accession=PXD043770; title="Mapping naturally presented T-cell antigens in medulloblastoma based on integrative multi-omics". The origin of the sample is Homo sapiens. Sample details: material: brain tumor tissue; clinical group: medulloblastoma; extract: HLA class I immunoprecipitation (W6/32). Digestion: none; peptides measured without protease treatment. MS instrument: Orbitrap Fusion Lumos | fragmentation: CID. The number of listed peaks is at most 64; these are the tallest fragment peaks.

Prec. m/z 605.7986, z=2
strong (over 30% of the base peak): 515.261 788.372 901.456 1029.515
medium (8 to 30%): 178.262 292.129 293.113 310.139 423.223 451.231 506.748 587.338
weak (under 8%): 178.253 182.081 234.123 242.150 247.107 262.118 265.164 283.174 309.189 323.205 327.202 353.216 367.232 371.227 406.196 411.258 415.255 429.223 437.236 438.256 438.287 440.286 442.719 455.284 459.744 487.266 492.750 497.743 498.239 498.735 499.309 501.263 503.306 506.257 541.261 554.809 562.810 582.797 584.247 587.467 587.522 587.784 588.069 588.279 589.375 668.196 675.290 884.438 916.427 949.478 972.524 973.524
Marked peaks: 182.08 is y1+, 310.14 is y2+, 423.22 is y3+, 949.48 is y7+, 262.12 is b2+, 675.29 is b5+, 788.37 is b6+, 901.46 is b7+, 451.23 is b7++, 1029.52 is b8+, 515.26 is b8++, 292.13 is y2-H2O+, 293.11 is y2-NH3+, 406.20 is y3-NH3+, 442.72 is b7-NH3++, 506.26 is b8-H2O++, 506.75 is b8-NH3++, 234.12 is a2+, 242.15 is internal-LQ
Peptide: NFEHFLLQY
Match confidence: very high, 99%
Not ruled out: none found
Calculated mass: 1209.5819 Da
Precursor mass error: +0.7 ppm
Intensity explained: 69%
Bond coverage: 5 of 8
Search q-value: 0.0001
Species: Homo sapiens
Neutral mass: 1209.583 Da
Order not fixed by the main ion series: N1-F2, E3-F5